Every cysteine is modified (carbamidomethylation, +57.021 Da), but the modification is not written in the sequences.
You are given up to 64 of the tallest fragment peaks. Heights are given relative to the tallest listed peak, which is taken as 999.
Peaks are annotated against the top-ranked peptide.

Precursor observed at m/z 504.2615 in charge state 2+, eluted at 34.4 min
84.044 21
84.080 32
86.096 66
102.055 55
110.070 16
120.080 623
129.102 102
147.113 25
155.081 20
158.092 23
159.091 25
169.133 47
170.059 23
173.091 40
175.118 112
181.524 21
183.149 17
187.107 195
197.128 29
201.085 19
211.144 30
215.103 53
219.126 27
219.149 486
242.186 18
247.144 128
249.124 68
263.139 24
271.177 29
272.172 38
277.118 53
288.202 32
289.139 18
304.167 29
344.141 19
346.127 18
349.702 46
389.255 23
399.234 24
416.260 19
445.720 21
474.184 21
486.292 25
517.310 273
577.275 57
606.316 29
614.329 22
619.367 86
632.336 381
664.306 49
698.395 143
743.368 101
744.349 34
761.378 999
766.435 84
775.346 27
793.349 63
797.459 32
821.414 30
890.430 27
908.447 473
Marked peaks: 175.12 = y1, 288.20 = y2, 416.26 = y3, 517.31 = y4, 632.34 = y5, 761.38 = y6, 908.45 = y7, 247.14 = b2, 158.09 = y1-NH3, 271.18 = y2-NH3, 399.23 = y3-NH3, 614.33 = y5-H2O, 743.37 = y6-H2O, 744.35 = y6-NH3, 890.43 = y7-H2O, 445.72 = y7-H2O²⁺, 219.15 = a2, 249.12 = internal FE-CO, 277.12 = internal FE, 346.13 = internal EDT, 474.18 = internal EDTQ, 84.04 = immonium E-H2O, 86.10 = immonium L/I, 102.06 = immonium E, 120.08 = immonium F
Interpretation: VFEDTQLR - confident, 99%
Modifications: none | Precursor mass error: +0.1 ppm | Explained intensity: 72% | From protein: Cysteine repeat modular protein B (TGRH88_015880, A0A7J6KC99) | Residues: 2366-2373 | Protein's organism: Toxoplasma gondii

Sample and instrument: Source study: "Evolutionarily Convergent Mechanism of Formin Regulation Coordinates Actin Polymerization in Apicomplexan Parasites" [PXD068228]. Sample source (organism): Toxoplasma gondii ME49. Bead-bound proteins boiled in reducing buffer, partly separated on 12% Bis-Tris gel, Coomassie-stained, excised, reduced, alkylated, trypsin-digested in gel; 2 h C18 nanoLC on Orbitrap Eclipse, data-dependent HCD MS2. Experimental condition: strain: ME49; extract: in-gel tryptic digest. Proteins were subjected to digestion with trypsin. MS used: Orbitrap Eclipse.